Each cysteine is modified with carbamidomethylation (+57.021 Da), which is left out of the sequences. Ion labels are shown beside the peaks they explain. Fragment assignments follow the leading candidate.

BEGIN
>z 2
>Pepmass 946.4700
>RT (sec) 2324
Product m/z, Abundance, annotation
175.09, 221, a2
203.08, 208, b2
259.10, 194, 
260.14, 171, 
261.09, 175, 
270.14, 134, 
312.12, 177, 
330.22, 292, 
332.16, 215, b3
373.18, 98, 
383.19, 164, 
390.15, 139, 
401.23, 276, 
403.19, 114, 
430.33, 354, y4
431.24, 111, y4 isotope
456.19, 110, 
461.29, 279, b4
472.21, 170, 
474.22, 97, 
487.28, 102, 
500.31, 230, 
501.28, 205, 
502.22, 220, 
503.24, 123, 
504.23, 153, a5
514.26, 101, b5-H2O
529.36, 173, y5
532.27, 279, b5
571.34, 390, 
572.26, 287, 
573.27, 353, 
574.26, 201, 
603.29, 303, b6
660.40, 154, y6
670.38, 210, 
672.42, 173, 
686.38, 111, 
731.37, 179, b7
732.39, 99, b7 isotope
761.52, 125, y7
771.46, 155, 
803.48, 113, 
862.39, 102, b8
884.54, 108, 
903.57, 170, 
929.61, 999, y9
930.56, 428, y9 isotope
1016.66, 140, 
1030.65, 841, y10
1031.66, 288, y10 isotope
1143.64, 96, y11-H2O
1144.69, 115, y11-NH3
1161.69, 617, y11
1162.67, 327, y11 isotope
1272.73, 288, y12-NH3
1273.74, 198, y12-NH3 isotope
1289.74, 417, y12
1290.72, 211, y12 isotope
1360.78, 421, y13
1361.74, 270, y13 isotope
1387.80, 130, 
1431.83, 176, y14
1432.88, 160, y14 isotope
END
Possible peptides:
#1 AMEEAAQMTPATMVAVLK, confident, 99%
Theoretical neutral mass: 1890.9253 Da
Error: +0.1 ppm
Bond coverage: 12 of 17
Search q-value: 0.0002
Observed mass: 1890.925 Da
Residues whose order the peaks leave open: A1-M2, P10-A11, A15-K18

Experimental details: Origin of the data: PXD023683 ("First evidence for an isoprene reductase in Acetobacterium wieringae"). The sample: organism: enrichment culture (Acetobacterium wieringae and Comamonas sp.); material: cells; medium: H2/bicarbonate minimal medium; treatment: isoprene; time: 10 days. The proteins were cleaved with trypsin. Instrument and fragmentation method: Orbitrap Fusion Lumos, HCD. Expect fragment mass errors of up to 0.5 m/z.